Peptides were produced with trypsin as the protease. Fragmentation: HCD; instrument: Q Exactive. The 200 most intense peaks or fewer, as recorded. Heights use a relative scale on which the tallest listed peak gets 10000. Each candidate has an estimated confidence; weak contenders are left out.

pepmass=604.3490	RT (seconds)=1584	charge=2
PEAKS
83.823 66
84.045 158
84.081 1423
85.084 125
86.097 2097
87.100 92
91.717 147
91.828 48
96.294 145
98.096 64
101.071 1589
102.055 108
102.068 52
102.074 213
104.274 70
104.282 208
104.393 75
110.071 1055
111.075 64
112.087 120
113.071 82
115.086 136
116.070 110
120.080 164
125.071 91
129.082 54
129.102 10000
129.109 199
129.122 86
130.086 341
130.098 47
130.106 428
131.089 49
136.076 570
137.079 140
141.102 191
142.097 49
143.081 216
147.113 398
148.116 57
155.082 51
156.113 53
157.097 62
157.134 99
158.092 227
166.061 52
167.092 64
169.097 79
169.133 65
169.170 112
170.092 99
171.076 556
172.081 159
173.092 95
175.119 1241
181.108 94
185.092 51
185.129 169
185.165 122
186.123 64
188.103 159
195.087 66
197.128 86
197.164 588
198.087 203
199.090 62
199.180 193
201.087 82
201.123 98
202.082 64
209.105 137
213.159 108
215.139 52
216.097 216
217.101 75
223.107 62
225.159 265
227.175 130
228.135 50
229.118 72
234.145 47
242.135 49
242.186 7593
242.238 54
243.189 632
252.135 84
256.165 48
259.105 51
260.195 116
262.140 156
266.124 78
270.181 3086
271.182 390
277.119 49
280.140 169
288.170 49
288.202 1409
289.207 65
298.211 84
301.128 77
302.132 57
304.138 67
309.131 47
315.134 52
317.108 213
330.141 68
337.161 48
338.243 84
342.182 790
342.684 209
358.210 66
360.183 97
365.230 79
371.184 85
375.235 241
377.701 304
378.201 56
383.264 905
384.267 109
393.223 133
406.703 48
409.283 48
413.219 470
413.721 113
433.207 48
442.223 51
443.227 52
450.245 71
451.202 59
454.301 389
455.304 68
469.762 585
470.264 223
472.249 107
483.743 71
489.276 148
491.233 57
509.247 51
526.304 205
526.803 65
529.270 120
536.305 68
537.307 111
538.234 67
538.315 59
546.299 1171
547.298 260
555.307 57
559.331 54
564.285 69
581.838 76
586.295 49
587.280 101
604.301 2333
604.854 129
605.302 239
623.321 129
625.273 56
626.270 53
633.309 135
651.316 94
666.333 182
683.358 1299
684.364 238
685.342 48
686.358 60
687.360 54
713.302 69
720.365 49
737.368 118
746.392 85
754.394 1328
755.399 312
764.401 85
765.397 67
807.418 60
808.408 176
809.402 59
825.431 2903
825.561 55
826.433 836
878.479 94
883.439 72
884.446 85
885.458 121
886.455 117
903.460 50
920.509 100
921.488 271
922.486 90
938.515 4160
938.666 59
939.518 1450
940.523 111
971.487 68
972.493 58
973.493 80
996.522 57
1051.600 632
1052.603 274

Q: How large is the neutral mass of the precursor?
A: First m/z − 1.00728, then × 2: 1206.683 Da.

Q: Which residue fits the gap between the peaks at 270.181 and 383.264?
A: The step is 113.083; leucine or isoleucine (L/I) has residue mass 113.084 and matches it.

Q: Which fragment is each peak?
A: 175.119 y1+ | 288.202 y2+ | 375.235 y3+ | 489.276 y4+ | 546.299 y5+ | 683.358 y6+ | 342.182 y6++ | 754.394 y7+ | 377.701 y7++ | 825.431 y8+ | 413.219 y8++ | 938.515 y9+ | 469.762 y9++ | 1051.600 y10+ | 526.304 y10++ | 157.097 b1+ | 270.181 b2+ | 383.264 b3+ | 454.301 b4+ | 158.092 y1-NH3+ | 358.210 y3-NH3+ | 472.249 y4-NH3+ | 529.270 y5-NH3+ | 666.333 y6-NH3+ | 737.368 y7-NH3+ | 807.418 y8-H2O+ | 808.408 y8-NH3+ | 921.488 y9-NH3+ | 903.460 b9-NH3+ | 129.102 a1+ | 242.186 a2+ | 115.086 int AA-CO | 143.081 int AA | 157.134 int IA-CO | 167.092 int HG-CO | 181.108 int AH-CO | 185.129 int IA | 195.087 int HG | 199.180 int II-CO | 201.123 int SL | 202.082 int NS | 209.105 int AH | 227.175 int II | 256.165 int IAA | 259.105 int GNS | 266.124 int AHG | 280.140 int AAH | 298.211 int IIA | 309.131 int HGN | 337.161 int AAHG | 393.223 int IAAH | 86.097 immonium L/I | 110.071 immonium H | 112.087 immonium R-NH3 | 87.100 immonium L/I 13C | 111.075 immonium H 13C | 243.189 a2+ 13C | 271.182 b2+ 13C | 289.207 y2+ 13C | 342.684 y6++ 13C | 378.201 y7++ 13C | 384.267 b3+ 13C | 413.721 y8++ 13C | 455.304 b4+ 13C | 470.264 y9++ 13C | 526.803 y10++ 13C | 547.298 y5+ 13C | 684.364 y6+ 13C | 755.399 y7+ 13C | 826.433 y8+ 13C | 922.486 y9-NH3+ 13C | 939.518 y9+ 13C | 940.523 y9+ 13C2 | 1052.603 y10+ 13C

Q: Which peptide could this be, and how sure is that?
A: (+57.02)-VIIAAHGNSLR
Assignment confidence: 0.85

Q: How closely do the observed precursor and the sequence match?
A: The error is +0.1 ppm relative to the theoretical m/z of 604.3489.